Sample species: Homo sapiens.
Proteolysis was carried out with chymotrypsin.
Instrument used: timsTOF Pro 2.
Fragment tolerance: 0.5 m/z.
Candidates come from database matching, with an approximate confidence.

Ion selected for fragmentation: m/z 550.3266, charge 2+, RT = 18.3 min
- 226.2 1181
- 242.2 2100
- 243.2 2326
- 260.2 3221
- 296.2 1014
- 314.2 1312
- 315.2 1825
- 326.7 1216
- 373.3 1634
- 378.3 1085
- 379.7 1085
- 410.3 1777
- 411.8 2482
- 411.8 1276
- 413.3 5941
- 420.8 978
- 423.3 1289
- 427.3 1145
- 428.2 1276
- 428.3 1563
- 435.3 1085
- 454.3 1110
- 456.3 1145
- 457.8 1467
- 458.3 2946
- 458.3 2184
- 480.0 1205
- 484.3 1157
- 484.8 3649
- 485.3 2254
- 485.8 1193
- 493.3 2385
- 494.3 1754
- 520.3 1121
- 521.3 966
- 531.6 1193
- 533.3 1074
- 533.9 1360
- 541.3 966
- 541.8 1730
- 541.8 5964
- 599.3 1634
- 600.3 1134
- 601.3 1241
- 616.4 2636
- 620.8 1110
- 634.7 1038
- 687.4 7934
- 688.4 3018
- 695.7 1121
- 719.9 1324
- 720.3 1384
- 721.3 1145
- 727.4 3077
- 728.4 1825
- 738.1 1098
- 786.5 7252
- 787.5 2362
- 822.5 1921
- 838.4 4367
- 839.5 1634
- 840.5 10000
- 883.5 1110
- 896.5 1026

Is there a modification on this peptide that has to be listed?
Modifications to report: none.

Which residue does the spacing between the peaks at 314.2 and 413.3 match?
The match is valine (V): gap 99.1, residue mass 99.1.

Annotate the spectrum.
260.2 is y_2 | 373.3 is y_3 | 616.4 is y_5 | 687.4 is y_6 | 786.5 is y_7 | 457.8 is y_8^2+ | 493.3 is y_9^2+ | 314.2 is b_4 | 413.3 is b_5 | 484.3 is b_6 | 599.3 is b_7 | 727.4 is b_8 | 840.5 is b_9 | 484.8 is b_10^2+ | 242.2 is y_2-H2O | 296.2 is b_4-H2O | 822.5 is b_9-H2O | 541.3 is prec-H2O^2+ | 688.4 is y_6 M+1 | 728.4 is b_8 M+1 | 787.5 is y_7 M+1

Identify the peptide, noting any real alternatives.
GGAKVADKIQL (confidence 99%)

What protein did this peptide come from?
Phosphoglycerate kinase 1 (PGK1, P00558), residues 213 to 223; number of other genes with the same peptide: 1.

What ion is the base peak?
m/z 840.5 is labelled b_9, which refers to the first 9 residues (GGAKVADKI), charge 1+.

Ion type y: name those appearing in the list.
y2, y3, y5, y6, y7, y8 and y9.

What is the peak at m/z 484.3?
Peak at m/z 484.3, assigned b_6: the first 6 residues (GGAKVA), charge 1+.